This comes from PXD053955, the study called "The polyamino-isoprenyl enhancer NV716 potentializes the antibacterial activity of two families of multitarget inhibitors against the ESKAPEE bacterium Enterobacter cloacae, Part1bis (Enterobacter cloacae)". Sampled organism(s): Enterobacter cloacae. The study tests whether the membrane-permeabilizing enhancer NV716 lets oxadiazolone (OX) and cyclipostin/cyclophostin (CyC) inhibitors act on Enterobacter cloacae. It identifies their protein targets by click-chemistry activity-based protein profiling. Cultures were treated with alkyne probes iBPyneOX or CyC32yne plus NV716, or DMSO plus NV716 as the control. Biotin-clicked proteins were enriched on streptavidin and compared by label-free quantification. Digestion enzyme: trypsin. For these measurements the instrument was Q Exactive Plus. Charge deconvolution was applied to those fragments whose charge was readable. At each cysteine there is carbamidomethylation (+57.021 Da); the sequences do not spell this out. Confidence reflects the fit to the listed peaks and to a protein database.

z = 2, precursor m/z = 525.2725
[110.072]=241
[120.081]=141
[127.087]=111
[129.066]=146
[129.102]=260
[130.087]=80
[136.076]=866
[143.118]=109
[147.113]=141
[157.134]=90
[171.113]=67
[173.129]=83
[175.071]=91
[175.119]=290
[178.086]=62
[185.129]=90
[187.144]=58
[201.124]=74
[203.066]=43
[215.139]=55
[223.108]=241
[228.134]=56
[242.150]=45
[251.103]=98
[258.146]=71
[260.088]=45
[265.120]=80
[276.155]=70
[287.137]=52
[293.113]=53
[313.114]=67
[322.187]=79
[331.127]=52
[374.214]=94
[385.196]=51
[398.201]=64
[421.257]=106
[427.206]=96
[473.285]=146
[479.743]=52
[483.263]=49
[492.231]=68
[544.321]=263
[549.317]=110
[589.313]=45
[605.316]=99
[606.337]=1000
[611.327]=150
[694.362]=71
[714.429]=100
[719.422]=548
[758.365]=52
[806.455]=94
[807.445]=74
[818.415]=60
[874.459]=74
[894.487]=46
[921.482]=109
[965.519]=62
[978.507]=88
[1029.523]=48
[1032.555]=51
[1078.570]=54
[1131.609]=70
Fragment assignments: 175.12 (y1), 322.19 (y2), 421.26 (y3), 549.32 (y4), 606.34 (y5), 719.42 (y6), 806.46 (y7), 921.48 (y8), 978.51 (y9), 129.07 (b2), 331.13 (b4), 589.31 (y5-NH3), 313.11 (b4-H2O), 258.15 (SIG internal), 260.09 (GN[Deamidated]S internal), 120.08 (imm. F)
Leading candidate: AGN[Deamidated]SIGQVFR (confident)
Modified residues: deamidation on N3
Formula: C45H72N14O15
Precursor mass error: +0.3 ppm
Intensity explained: 37%
Bond coverage: 9 of 9
Protein match: Chorismate synthase (aroC, A0AB37VNX2)
Protein's organism: Enterobacter cloacae
Neutral mass: 1048.530 Da